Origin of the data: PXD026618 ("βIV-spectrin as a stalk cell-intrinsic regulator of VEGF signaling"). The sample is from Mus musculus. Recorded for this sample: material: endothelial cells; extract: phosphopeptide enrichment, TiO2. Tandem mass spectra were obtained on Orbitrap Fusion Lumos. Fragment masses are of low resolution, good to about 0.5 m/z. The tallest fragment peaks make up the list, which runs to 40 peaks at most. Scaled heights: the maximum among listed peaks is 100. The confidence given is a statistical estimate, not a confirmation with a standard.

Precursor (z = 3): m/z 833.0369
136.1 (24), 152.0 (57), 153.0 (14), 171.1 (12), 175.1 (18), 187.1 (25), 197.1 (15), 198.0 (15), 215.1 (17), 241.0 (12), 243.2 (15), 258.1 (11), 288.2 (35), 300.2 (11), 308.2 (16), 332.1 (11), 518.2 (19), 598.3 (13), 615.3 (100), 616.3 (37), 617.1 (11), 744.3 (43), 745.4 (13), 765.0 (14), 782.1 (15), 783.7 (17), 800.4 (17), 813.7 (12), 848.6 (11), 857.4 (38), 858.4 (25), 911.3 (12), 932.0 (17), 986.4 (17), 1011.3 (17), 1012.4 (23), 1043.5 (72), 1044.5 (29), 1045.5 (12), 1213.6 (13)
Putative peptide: no confident match
Measured neutral mass: 2496.089 Da